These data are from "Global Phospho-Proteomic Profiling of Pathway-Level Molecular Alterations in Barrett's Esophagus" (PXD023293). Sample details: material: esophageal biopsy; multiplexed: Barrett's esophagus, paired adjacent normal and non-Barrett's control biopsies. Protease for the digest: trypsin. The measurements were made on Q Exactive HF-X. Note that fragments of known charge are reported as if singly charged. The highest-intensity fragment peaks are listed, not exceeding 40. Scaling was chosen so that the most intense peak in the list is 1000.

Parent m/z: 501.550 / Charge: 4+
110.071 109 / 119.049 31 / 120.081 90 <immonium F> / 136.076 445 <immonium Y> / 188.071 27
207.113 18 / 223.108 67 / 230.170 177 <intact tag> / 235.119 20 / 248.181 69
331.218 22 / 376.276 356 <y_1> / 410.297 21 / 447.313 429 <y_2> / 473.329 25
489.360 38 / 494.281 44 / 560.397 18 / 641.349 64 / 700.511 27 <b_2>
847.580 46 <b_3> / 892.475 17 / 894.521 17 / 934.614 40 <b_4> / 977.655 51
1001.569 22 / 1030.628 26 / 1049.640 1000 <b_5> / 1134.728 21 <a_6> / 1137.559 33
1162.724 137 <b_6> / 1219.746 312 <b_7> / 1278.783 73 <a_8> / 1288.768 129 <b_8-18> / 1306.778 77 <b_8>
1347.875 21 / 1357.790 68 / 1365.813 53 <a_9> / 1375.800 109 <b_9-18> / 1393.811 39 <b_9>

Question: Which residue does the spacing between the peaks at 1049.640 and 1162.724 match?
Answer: Subtraction gives 113.084, which matches the residue mass of leucine or isoleucine (L/I) (113.084).

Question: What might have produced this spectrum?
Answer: [TMT6plex]-K[TMT6plex]LFSDLGSSYAK[TMT6plex], 0.99

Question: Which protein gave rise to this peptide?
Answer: Protein FAM3D (FAM3D, Q96BQ1), residues 160 to 171.

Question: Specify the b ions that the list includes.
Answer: b2, b3, b4, b5, b6, b7, b8 and b9.

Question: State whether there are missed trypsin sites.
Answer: No cut occurred after K1, so the count is 1.

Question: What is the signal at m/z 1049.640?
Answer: m/z 1049.640 is b_5: the first 5 residues (KLFSD), charge 1+.